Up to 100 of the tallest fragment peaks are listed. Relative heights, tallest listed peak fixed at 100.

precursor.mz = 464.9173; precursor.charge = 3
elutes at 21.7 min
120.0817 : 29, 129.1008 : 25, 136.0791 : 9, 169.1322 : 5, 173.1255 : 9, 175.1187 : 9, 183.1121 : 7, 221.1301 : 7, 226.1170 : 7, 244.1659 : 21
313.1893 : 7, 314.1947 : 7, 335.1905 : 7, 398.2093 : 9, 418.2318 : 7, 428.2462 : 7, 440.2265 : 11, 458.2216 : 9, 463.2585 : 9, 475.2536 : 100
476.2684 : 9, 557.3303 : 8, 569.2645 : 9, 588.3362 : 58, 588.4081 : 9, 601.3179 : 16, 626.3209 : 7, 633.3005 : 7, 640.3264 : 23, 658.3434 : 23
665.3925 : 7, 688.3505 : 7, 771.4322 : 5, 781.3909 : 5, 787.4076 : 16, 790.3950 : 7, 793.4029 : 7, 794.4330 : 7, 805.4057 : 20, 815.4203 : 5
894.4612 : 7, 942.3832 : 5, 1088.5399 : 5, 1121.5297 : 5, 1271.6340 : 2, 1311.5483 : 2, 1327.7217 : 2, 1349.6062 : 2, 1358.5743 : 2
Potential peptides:
1. VKEAETFLGSSPK, probability 0.99
Elemental formula: C62H101N15O21
Precursor error: +0.3 ppm
Explained intensity: 59%
Bond coverage: 6 of 12
Observed mass: 1391.730 Da
Peaks accounted for: y5 475.2536, y6 588.3362, imm(F) 120.0817, y1-18 129.1008, b6 658.3434, b6-18 640.3264, y2 244.1659, b7 805.4057, b7-18 787.4076, y5-17 458.2216, y3-18 313.1893, y4 418.2318, b4 428.2462

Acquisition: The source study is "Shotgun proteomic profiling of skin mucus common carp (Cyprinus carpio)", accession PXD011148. The sample was prepared from Cyprinus carpio. Sample details: material: skin mucus; treatment: Ichthyophthirius multifiliis exposure by cohabitation; time: 9 days post-exposure; group: exposed 9 days. Proteins were proteolysed with trypsin. Data acquired on TripleTOF 5600.